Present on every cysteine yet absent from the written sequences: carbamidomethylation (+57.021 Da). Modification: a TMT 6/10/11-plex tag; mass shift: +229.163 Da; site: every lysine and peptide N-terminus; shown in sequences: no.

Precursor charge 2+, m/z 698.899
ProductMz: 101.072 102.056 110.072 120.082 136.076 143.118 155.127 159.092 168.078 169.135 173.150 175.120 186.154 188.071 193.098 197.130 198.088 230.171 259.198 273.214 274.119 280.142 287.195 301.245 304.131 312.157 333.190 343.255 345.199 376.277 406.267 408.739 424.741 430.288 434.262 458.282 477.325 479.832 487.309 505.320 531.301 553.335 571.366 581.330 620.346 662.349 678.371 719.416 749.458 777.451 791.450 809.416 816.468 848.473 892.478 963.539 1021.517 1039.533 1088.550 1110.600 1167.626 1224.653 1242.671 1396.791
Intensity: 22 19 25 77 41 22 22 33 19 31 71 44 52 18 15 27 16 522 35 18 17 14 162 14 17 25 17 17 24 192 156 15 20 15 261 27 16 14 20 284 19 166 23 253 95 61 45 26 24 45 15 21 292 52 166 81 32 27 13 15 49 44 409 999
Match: GFFPVDEK [almost certain, 99%]
Mods: only the fixed ones; Formula: C61[13C]8H103N11[15N]2O17; Theoretical neutral mass: 1395.7804 Da; Share of listed intensity explained: 74%; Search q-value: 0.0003; From protein: Aconitate hydratase (acnA, Q0K8F1); Position in protein: 312-319; Neutral mass: 1395.783 Da; Order not fixed by the main ion series: none
Peak assignments: 102.056: immonium E | 120.082: immonium F | 169.135: int. PV-CO | 197.130: int. PV | 230.171: tag ion | 259.198: a1 | 287.195: b1 | 312.157: int. PVD | 376.277: y1 | 406.267: a2 | 408.739: y5++ | 434.262: b2 | 487.309: y2-H2O | 505.320: y2 | 553.335: a3 | 581.330: b3 | 620.346: y3 | 719.416: y4 | 749.458: a5 | 777.451: b5 | 816.468: y5 | 892.478: b6 | 963.539: y6 | 1021.517: b7 | 1110.600: y7 | 1396.791: p

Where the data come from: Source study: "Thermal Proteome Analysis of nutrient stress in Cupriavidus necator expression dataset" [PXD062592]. Taxonomy: Cupriavidus necator H16. Experimental condition: strain: H16; material: cells. Enzymatic digestion was performed using trypsin. Acquisition was done on Q Exactive. Charge deconvolution was applied to those fragments whose charge was readable.